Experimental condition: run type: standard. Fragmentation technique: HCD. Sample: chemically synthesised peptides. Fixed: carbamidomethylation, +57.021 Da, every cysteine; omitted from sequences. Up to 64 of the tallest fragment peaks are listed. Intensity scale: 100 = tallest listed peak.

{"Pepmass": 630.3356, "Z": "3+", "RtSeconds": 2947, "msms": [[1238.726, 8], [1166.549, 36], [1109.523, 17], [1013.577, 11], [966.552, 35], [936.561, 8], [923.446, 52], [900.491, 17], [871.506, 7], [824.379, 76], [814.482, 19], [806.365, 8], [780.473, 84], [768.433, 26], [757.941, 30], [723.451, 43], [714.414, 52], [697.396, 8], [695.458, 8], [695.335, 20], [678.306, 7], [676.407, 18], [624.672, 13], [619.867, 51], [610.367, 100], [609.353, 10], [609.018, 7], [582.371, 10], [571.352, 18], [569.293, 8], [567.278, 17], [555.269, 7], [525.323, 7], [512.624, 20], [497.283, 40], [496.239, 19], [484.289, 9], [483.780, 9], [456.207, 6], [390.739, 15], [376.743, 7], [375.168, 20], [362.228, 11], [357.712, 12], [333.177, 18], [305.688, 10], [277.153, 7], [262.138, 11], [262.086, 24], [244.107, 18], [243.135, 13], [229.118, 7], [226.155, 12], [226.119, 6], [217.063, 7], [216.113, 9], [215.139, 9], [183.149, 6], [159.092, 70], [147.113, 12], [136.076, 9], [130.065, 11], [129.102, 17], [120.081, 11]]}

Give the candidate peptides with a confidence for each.
RGSPVLLGWVEQAYADK (prob. 99%)

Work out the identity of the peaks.
y1-H2O 129.102; Imm-Y 136.076; y1 147.113; Imm-W 159.092; int GW-CO 216.113; int VE 229.118; int GW 244.107; y2 262.138; b6^2 305.688; y3 333.177; b7^2 362.228; b8^2 390.739; b9^2 483.780; y4 496.239; b5 497.283; y9^2 555.269; y5 567.278; a6 582.371; b6 610.367; y6-NH3 678.306; y6 695.335; a7 695.458; b7 723.451; b8 780.473; y7-H2O 806.365; y7 824.379; y8 923.446; b9 966.552; y9 1109.523; y10 1166.549

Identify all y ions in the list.
y1, y2, y3, y4, y5, y6, y7, y8, y9 and y10.

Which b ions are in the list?
b5, b6, b7, b8 and b9.

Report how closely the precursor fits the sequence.
The calculated value is m/z 630.3354, and the resulting error is +0.4 ppm.